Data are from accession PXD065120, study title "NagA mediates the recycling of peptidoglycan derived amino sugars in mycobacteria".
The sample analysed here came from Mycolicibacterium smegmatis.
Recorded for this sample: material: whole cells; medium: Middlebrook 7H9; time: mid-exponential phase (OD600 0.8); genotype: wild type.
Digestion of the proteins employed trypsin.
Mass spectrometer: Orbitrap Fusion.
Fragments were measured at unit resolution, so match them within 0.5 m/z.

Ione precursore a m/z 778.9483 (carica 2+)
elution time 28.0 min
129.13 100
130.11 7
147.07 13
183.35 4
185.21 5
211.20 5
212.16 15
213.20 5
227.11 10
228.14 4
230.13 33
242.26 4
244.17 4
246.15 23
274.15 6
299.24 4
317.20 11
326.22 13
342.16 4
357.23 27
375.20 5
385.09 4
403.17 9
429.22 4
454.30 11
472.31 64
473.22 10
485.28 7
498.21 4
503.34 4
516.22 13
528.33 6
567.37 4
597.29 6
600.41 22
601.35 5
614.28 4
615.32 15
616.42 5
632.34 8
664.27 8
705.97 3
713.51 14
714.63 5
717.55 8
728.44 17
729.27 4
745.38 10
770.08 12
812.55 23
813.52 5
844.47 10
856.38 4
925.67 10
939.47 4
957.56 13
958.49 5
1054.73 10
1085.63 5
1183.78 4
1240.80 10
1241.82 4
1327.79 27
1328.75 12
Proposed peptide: TKSGEEIVLKPEVK
Reliability: 99%
Share of listed intensity explained: 80%
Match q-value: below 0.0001
Taxon: Mycolicibacterium smegmatis
Measured neutral mass: 1555.882 Da
Residues the ladder does not order: T1-K2
Fragment ions: y1-H2O = 129.13; y1 = 147.07; b2-H2O = 212.16; b2 = 230.13; y2 = 246.15; b3-H2O = 299.24; b3 = 317.20; b4-NH3 or y3-H2O = 357.23; y3 = 375.20; y4-H2O or y8-H2O 2+ = 454.30; y4 = 472.31; y4 isotope = 473.22; b5-H2O = 485.28; b5 = 503.34; y5 = 600.41; y5 isotope = 601.35; b6-H2O = 614.28; b6-NH3 = 615.32; b6-NH3 isotope = 616.42; b6 = 632.34; b13 2+ = 705.97; y6 = 713.51; y6 isotope = 714.63; y13 2+ or b7-NH3 = 728.44; b7 = 745.38; parent-H2O 2+ = 770.08; y7 = 812.55; y7 isotope = 813.52; b8 = 844.47; y8 = 925.67; b9-H2O = 939.47; b9 = 957.56; b9 isotope = 958.49; y9 = 1054.73; b10 = 1085.63; y10 = 1183.78; y11 = 1240.80; y11 isotope = 1241.82; y12 = 1327.79; y12 isotope = 1328.75